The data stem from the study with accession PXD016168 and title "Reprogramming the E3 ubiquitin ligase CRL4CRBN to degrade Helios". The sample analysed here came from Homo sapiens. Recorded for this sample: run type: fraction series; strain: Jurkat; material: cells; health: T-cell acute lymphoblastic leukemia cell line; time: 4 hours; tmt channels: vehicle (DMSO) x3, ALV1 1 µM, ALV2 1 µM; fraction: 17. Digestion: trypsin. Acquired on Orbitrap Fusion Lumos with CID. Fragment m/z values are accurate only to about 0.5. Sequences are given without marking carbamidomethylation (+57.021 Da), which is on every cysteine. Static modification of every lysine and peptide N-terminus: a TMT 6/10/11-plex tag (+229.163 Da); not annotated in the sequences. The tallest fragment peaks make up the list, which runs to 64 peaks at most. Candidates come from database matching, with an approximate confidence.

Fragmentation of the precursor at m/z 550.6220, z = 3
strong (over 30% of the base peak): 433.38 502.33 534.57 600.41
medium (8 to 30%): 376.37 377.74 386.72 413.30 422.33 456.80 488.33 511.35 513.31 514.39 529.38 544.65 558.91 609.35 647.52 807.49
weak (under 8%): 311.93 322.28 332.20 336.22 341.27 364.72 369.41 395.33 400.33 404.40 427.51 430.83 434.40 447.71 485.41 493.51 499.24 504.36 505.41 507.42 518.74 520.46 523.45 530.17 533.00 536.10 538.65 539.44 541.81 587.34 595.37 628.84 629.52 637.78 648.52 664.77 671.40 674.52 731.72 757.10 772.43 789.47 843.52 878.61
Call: SGHCTACLTGK
Reliability: secure, 99%
PTMs: only the fixed ones
Formula: C62[13C]8H118N18[15N]2O21S2
Error: +0.7 ppm
Explained intensity: 64%
Bond coverage: 8 of 10
Protein: Amidophosphoribosyltransferase (PPAT, Q06203)
Observed mass: 1648.844 Da
Assigned peaks:
376.37: y1
433.38: y2
534.57: y3
647.52: y4
807.49: y5
404.40: y5^2+
878.61: y6
511.35: b3
671.40: b4
772.43: b5
386.72: b5^2+
843.52: b6
422.33: b6^2+
502.33: b7^2+
558.91: b8^2+
609.35: b9^2+
377.74: b5-18^2+
413.30: b6-18^2+
600.41: b9-18^2+
434.40: y2 M+1
648.52: y4 M+1